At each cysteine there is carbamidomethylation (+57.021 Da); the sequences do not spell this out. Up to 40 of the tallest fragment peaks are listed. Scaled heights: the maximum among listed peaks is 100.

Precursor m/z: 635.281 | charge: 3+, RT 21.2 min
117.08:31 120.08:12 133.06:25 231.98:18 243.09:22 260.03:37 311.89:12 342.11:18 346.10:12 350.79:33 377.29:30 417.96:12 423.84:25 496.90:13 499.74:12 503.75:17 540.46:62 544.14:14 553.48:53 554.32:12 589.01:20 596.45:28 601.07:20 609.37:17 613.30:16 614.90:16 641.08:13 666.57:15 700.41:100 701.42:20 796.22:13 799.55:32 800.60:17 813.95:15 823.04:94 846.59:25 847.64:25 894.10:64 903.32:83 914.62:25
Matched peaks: y3 +TTR (377.29), y4 +Y (540.46), y5 +C (700.41), y5++ (350.79), y6 +V (799.55), y7 +D (914.62), y15++ (823.04), y16++ +C (903.32), b2 +VC (260.03), b11++ (553.48), y5 isotope (701.42), y6 isotope (800.60)
Peptide call: VCGKDQGSGTDVCYTTR
How sure: 90%
Modified residues: only the fixed ones; Elemental formula: C75H122N24O30S2; Explained intensity: 52%; Bonds covered: 7 of 16; Protein: Invasion-associated locus B family protein (BK022_24090, A0A1S1P127); Organism: Methylorubrum extorquens; Measured neutral mass: 1902.821 Da; Residues whose order the peaks leave open: G3-T10, T15-R17

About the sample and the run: The specimen is from Methylorubrum extorquens PA1. Sample conditions: strain: PA1; material: bacterial cells. Digestion enzyme: trypsin. The instrument was Orbitrap Fusion, and the fragmentation method was HCD. Fragments were measured at unit resolution, so match them within 0.5 m/z.